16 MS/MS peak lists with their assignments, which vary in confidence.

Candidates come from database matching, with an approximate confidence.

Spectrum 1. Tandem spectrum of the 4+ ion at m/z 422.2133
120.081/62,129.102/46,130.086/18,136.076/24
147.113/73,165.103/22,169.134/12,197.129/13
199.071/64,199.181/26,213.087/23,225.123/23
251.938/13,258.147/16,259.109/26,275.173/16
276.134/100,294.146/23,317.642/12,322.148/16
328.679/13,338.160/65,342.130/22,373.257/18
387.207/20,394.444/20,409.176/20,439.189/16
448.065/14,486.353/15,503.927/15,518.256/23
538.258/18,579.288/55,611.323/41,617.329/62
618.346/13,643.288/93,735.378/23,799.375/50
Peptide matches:
  IPDEPVHVGVPHM(+15.99)DK	good, 90%
Chemical formula: C74H116N20O23S; Monoisotopic mass: 1684.8243 Da; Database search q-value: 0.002
Ions assigned: 643.29 -> y5, 147.11 -> y1, 579.29 -> y5-CH4SO, 799.38 -> y7, 129.10 -> y1-H2O, 735.38 -> y7-CH4SO, 518.26 -> y9++, 342.13 -> int PDE, 409.18 -> y3, 130.09 -> y1-NH3, 322.15 -> y5++

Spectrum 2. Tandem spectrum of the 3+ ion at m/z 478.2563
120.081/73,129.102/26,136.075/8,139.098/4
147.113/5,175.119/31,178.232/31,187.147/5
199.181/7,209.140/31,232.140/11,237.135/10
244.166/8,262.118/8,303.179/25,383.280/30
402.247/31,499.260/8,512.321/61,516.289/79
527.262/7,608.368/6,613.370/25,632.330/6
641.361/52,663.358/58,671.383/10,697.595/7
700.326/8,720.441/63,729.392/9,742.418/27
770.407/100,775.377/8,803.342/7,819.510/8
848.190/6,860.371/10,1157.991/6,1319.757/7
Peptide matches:
  RLLEEEFNVQR	firm, 99%
Chemical formula: C62H101N19O20; Monoisotopic mass: 1431.7470 Da; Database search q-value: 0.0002
Ions assigned: 770.41 -> b6, 516.29 -> y4, 120.08 -> immonium F, 512.32 -> b4, 663.36 -> y5, 641.36 -> b5, 402.25 -> y3, 175.12 -> y1, 383.28 -> b3, 613.37 -> a5, 303.18 -> y2, 499.26 -> y4-NH3, 775.38 -> y6-NH3, 262.12 -> int FN

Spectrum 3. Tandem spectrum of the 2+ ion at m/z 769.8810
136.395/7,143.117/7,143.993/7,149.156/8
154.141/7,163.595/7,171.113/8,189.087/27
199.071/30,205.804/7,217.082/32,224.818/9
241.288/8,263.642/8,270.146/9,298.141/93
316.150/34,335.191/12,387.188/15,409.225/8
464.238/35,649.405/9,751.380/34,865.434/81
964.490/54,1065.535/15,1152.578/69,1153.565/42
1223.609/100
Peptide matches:
  DTVASTVNSTVESTK	firm, 99%
Chemical formula: C62H107N17O28; Monoisotopic mass: 1537.7471 Da; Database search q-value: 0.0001; Species: Trichoplusia ni
Ions assigned: 1223.61 -> y12, 298.14 -> b3-H2O, 865.43 -> y8, 1152.58 -> y11, 964.49 -> y9, 464.24 -> y4, 316.15 -> b3, 751.38 -> y7, 217.08 -> b2, 199.07 -> b2-H2O, 189.09 -> a2, 387.19 -> b4, 1065.54 -> y10, 335.19 -> y3, 171.11 -> int VA, 143.12 -> int VA-CO

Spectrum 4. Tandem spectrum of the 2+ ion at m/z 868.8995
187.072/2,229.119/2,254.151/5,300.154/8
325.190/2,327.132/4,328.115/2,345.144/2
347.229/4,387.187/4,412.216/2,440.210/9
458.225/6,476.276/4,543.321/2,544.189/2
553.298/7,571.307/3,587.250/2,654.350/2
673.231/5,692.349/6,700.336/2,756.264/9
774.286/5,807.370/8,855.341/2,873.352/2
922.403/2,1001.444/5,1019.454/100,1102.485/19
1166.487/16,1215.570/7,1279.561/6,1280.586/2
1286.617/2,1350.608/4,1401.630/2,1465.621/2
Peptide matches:
  GTLDALM(+15.99)PDDSEETVK	firm, 99%
Chemical formula: C71H117N17O31S; Monoisotopic mass: 1735.7822 Da; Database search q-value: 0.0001
Ions assigned: 1019.45 -> y9, 1102.49 -> y10-CH4SO, 1166.49 -> y10, 440.21 -> b5-H2O, 300.15 -> int LDA, 807.37 -> y7, 553.30 -> b6-H2O, 1215.57 -> y11-CH4SO, 458.23 -> b5, 692.35 -> y6, 1279.56 -> y11, 1001.44 -> y9-H2O, 673.23 -> int PDDSEE, 254.15 -> b3-H2O, 476.28 -> y4, 347.23 -> y3, 387.19 -> b4, 1350.61 -> y12, 571.31 -> b6, 328.12 -> int PDD, 700.34 -> b7-H2O, 544.19 -> int PDDSE, 187.07 -> int DA, 654.35 -> b7-CH4SO, 1465.62 -> y13, 922.40 -> y8, 1401.63 -> y13-CH4SO, 229.12 -> int LD, 1286.62 -> y12-CH4SO

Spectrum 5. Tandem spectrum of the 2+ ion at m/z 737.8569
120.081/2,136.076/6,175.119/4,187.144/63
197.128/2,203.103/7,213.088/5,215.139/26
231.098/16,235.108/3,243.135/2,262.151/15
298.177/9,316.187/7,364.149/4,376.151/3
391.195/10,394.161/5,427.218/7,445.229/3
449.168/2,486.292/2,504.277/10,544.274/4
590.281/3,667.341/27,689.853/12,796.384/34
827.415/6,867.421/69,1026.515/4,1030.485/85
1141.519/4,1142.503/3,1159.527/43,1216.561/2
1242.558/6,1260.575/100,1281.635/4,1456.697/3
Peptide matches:
  TLTEYAEYIESR	firm, 99%
Chemical formula: C65H99N15O24; Monoisotopic mass: 1473.6987 Da; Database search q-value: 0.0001; Species: Trichoplusia ni
Ions assigned: 1260.58 -> y10, 1030.49 -> y8, 867.42 -> y7, 187.14 -> a2, 1159.53 -> y9, 796.38 -> y6, 667.34 -> y5, 215.14 -> b2, 231.10 -> int TE, 262.15 -> y2, 504.28 -> y4, 391.20 -> y3, 298.18 -> b3-H2O, 203.10 -> int TE-CO, 316.19 -> b3, 427.22 -> b4-H2O, 136.08 -> immonium Y, 1242.56 -> y10-H2O, 394.16 -> int TEY, 213.09 -> int TE-H2O, 175.12 -> y1, 364.15 -> int EYA, 1141.52 -> y9-H2O, 235.11 -> int YA, 590.28 -> b5-H2O, 1142.50 -> y9-NH3, 376.15 -> int TEY-H2O, 445.23 -> b4, 243.14 -> int IE, 197.13 -> b2-H2O

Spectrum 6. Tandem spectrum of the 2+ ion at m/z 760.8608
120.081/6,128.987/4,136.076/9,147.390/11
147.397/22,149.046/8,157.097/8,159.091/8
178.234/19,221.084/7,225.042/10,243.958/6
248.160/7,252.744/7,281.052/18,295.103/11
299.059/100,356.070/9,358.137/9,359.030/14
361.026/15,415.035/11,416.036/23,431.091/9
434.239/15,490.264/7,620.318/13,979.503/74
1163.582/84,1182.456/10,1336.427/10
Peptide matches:
  ADGNPSPYVWWTK	good, 90%
Chemical formula: C72H97N17O20; Monoisotopic mass: 1519.7096 Da; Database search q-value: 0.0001
Ions assigned: 1163.58 -> y9, 979.50 -> y7, 434.24 -> y3, 620.32 -> y4, 358.14 -> b4, 136.08 -> immonium Y, 159.09 -> immonium W, 248.16 -> y2

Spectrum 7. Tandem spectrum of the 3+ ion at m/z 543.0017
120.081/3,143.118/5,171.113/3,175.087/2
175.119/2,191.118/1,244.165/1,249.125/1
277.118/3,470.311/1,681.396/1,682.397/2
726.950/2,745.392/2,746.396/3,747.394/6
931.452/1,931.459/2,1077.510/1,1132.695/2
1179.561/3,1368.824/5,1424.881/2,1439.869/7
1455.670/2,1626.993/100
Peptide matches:
  AVAPRPAAGPLRPVVR	good, 90%
Chemical formula: C73H127N25O17; Monoisotopic mass: 1625.9842 Da; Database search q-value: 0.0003
Ions assigned: 1626.99 -> prec, 1439.87 -> y14-NH3, 1368.82 -> y13-NH3, 143.12 -> a2, 171.11 -> b2, 1132.70 -> y11, 175.12 -> y1, 726.95 -> b15++, 470.31 -> y4

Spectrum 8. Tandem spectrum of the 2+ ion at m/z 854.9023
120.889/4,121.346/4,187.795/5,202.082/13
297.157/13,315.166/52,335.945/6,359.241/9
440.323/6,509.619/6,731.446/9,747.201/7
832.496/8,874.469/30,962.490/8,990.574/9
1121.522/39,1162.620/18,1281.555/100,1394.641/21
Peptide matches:
  NSLIC(+57.02)C(+57.02)SPSVEVTSR	good, 90%
Chemical formula: C68H117N21O26S2; Monoisotopic mass: 1707.7920 Da; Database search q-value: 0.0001; Species: Trichoplusia ni
Ions assigned: 1281.56 -> y11, 315.17 -> b3, 1121.52 -> y10, 874.47 -> y8, 1394.64 -> y12, 297.16 -> b3-H2O, 202.08 -> b2

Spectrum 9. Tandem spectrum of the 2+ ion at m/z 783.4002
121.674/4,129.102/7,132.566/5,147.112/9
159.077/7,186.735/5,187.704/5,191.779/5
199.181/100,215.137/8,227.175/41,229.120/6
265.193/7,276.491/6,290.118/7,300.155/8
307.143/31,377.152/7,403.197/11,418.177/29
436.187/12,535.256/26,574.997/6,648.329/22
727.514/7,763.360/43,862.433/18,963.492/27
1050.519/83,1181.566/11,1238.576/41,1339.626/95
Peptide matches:
  LITGMSTVDIVEC(+57.02)K	firm, 99%
Chemical formula: C66H116N16O23S2; Monoisotopic mass: 1564.7841 Da; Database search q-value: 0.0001; Species: Trichoplusia ni
Ions assigned: 199.18 -> a2, 1339.63 -> y12, 1050.52 -> y9, 763.36 -> y6, 1238.58 -> y11, 227.18 -> b2, 307.14 -> y2, 418.18 -> y3-H2O, 963.49 -> y8, 535.26 -> y4, 648.33 -> y5, 862.43 -> y7, 436.19 -> y3, 1181.57 -> y10, 147.11 -> y1, 215.14 -> int IT, 290.12 -> y2-NH3, 129.10 -> y1-H2O, 377.15 -> int TGMS, 159.08 -> int TG, 229.12 -> int DI

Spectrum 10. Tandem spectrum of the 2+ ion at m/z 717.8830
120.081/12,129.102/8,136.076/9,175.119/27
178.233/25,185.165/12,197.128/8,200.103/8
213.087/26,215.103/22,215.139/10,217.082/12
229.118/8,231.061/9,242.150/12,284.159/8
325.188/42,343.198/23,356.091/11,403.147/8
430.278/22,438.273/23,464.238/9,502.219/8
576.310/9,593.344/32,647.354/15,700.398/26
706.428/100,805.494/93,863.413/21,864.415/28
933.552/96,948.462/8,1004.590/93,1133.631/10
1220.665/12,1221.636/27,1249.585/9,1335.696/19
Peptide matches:
  VDSEAQVLYAALR	firm, 99%
Chemical formula: C63H103N17O21; Monoisotopic mass: 1433.7514 Da; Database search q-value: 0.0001
Ions assigned: 706.43 -> y6, 933.55 -> y8, 805.49 -> y7, 1004.59 -> y9, 593.34 -> y5, 175.12 -> y1, 430.28 -> y4, 215.10 -> b2, 1335.70 -> y12, 1220.67 -> y11, 217.08 -> int SE, 1133.63 -> y10, 136.08 -> immonium Y, 576.31 -> y5-NH3, 403.15 -> int DSEA, 502.22 -> b5, 200.10 -> int AQ

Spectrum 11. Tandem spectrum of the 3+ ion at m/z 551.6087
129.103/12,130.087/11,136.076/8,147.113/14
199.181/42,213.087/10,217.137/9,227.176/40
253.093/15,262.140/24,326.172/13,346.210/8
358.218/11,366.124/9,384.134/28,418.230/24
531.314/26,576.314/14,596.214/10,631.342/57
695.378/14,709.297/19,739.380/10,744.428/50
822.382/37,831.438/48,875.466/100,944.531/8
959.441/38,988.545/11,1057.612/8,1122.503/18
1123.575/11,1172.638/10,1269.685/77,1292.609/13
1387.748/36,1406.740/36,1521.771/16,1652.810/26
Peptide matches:
  MDHPDILHYIGVDK	firm, 99%
Chemical formula: C74H113N19O22S; Monoisotopic mass: 1651.8028 Da; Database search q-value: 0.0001
Ions assigned: 1269.69 -> y11, 831.44 -> y7, 199.18 -> int IL-CO, 227.18 -> int IL, 959.44 -> b8, 822.38 -> b7, 1406.74 -> y12, 384.13 -> b3, 531.31 -> y5, 1652.81 -> prec, 262.14 -> y2, 418.23 -> y4, 709.30 -> b6, 1122.50 -> b9, 1521.77 -> y13, 253.09 -> int DH, 147.11 -> y1, 576.31 -> int PDILH, 1292.61 -> b11, 326.17 -> int PDI, 129.10 -> y1-H2O, 130.09 -> y1-NH3, 739.38 -> int PDILHY, 1172.64 -> y10, 213.09 -> int PD, 596.21 -> b5, 366.12 -> b3-H2O, 136.08 -> immonium Y, 1057.61 -> y9

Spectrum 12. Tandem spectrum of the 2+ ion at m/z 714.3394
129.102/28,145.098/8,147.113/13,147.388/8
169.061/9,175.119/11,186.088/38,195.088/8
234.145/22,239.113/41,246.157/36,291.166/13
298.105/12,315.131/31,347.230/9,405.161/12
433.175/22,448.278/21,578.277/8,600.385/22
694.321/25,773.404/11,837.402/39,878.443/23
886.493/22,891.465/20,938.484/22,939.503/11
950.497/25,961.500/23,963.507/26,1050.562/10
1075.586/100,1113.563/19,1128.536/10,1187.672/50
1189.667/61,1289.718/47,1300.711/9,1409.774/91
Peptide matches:
  ANEYLTEM(+15.99)VDVK	good, 90%
Chemical formula: C61H98N14O23S; Monoisotopic mass: 1426.6650 Da; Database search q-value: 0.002; Species: Trichoplusia ni
Ions assigned: 837.40 -> y7, 186.09 -> b2, 315.13 -> b3, 129.10 -> y1-H2O, 950.50 -> y8, 886.49 -> y8-CH4SO, 1113.56 -> y9, 147.11 -> y1, 298.11 -> b3-NH3, 773.40 -> y7-CH4SO, 169.06 -> b2-NH3

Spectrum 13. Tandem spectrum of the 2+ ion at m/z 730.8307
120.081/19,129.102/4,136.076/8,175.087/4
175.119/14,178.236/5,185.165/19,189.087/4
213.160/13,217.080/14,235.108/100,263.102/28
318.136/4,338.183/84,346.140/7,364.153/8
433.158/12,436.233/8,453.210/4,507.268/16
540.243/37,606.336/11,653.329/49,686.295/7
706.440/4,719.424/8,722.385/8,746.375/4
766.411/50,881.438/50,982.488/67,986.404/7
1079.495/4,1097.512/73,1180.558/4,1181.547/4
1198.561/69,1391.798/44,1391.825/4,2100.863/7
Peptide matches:
  DFTDTDLLSDYR	firm, 99%
Chemical formula: C63H93N15O25; Monoisotopic mass: 1459.6467 Da; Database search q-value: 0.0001
Ions assigned: 235.11 -> a2, 338.18 -> y2, 1097.51 -> y9, 1198.56 -> y10, 982.49 -> y8, 766.41 -> y6, 881.44 -> y7, 653.33 -> y5, 540.24 -> y4, 263.10 -> b2, 120.08 -> immonium F, 175.12 -> y1, 217.08 -> int TD, 433.16 -> int TDTD, 136.08 -> immonium Y, 364.15 -> b3, 346.14 -> b3-H2O, 1180.56 -> y10-H2O, 189.09 -> int TD-CO, 1079.50 -> y9-H2O, 453.21 -> y3

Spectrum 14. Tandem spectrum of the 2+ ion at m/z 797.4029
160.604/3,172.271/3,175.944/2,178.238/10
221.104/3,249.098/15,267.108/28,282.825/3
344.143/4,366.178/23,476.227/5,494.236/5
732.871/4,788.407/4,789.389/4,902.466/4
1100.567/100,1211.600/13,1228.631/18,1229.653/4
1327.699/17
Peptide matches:
  EHVQPTLSEAAQQR	good, 90%
Chemical formula: C66H108N22O24; Monoisotopic mass: 1592.7907 Da; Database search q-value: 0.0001; Species: Trichoplusia ni
Ions assigned: 1100.57 -> y10, 267.11 -> b2, 366.18 -> b3, 1228.63 -> y11, 1327.70 -> y12, 249.10 -> b2-H2O, 1211.60 -> y11-NH3, 476.23 -> b4-H2O, 494.24 -> b4, 788.41 -> prec-H2O++, 789.39 -> y7, 732.87 -> y13++, 902.47 -> y8

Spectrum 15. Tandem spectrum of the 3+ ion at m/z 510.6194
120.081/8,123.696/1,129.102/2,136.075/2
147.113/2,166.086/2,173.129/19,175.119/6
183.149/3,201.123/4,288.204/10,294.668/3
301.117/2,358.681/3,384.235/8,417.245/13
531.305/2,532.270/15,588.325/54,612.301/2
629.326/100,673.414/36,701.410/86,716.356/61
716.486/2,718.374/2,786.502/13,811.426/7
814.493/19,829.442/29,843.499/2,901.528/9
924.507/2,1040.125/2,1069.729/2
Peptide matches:
  RVQFGILSPDEIR	firm, 99%
Chemical formula: C68H112N20O20; Monoisotopic mass: 1528.8362 Da; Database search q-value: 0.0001
Ions assigned: 629.33 -> y5, 701.41 -> b6, 716.36 -> y6, 588.33 -> b5, 673.41 -> a6, 829.44 -> y7, 173.13 -> int LS-CO, 814.49 -> b7, 532.27 -> y4, 786.50 -> a7, 417.25 -> y3, 288.20 -> y2, 901.53 -> b8, 384.24 -> b3, 120.08 -> b2-NH3++, 811.43 -> y7-H2O, 175.12 -> y1, 201.12 -> int LS, 358.68 -> y6++, 294.67 -> b5++, 924.51 -> y8-H2O, 612.30 -> y5-NH3, 531.31 -> b4

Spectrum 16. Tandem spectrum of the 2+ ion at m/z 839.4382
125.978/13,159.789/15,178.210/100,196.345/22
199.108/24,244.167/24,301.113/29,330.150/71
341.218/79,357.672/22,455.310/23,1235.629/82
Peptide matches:
  TPMISDFHYNIIVK	tentative, 60%
Ions assigned: 1235.63 -> y10, 341.22 -> int NII, 330.15 -> b3, 199.11 -> b2

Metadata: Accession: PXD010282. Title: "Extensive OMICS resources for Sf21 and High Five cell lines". The study's record names Spodoptera frugiperda and Trichoplusia ni. The proteins had been digested by trypsin. Peaks come from MaxQuant's processed lists, in which most multiply charged fragments are given as 1+.